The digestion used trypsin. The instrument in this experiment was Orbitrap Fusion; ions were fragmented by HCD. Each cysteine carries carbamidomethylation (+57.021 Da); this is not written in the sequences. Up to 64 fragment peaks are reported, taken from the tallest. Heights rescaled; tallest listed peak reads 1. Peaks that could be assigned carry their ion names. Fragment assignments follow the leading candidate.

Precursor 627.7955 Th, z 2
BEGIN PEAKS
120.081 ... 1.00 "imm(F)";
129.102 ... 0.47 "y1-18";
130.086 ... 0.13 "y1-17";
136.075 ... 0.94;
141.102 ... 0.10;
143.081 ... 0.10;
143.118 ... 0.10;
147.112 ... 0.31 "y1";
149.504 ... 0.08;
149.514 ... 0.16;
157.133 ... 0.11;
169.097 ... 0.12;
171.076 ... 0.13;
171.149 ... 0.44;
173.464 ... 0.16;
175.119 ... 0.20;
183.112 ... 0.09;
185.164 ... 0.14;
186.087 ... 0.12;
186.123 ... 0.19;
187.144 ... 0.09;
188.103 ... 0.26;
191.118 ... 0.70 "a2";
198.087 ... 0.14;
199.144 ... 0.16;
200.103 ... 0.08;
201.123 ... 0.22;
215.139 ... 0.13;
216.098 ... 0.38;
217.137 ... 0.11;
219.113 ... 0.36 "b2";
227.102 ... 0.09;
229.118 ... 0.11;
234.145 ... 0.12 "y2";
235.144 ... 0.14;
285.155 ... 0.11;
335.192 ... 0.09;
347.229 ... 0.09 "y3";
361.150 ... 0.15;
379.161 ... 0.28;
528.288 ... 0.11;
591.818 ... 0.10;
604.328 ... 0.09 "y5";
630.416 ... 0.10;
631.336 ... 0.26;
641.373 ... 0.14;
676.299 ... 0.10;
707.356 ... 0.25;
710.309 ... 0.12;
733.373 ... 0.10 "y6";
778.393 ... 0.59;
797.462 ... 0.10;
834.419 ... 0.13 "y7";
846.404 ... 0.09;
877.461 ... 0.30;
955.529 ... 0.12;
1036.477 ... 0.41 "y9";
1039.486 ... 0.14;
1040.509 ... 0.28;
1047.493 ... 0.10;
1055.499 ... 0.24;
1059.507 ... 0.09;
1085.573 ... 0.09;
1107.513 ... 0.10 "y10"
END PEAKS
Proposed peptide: FASDTEQELSK 99%
PTMs: none
Chemical formula: C53H83N13O22
Calculated mass: 1253.5776 Da
Share of listed intensity explained: 31%
Bonds covered: 8 of 10
Observed mass: 1253.576 Da
Order taken from the database: S3-D4, Q7-E8